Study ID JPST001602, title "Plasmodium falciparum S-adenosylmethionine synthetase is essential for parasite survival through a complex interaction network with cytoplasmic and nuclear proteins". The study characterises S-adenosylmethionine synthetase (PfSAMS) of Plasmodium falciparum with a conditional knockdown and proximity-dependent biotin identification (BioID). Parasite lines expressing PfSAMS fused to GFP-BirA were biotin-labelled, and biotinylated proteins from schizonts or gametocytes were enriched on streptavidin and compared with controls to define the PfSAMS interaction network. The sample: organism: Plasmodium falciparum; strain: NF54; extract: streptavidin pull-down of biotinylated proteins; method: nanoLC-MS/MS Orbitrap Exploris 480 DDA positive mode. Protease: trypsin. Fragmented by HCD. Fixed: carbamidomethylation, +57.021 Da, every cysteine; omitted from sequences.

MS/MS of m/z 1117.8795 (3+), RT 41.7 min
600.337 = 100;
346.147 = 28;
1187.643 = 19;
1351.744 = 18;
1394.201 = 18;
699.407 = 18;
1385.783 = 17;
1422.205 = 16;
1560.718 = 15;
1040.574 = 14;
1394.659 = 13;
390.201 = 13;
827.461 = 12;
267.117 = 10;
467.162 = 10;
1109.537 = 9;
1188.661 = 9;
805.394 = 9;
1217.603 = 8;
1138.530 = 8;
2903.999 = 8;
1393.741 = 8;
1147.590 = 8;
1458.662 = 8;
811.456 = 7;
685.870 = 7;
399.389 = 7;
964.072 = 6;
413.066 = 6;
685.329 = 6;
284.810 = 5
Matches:
1. VDMYGPSTCEDNFIHTVVVFNVQVPINEK (probable, 90%)
Monoisotopic mass: 3350.5951 Da; Intensity explained: 56%; Bonds covered: 9 of 28; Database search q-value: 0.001; Measured neutral mass: 3350.617 Da; Order not shown by the fragments: V1-M3, G5-V17, N21-V22, P25-I26, N27-K29
Matched peaks: y3 (390.201), y5 (600.337), y6 (699.407), y7 (827.461), y9 (1040.574), y10 (1187.643), y12 (1385.783), y25^2 (1422.205), b3 (346.147), int. DMYG (467.162)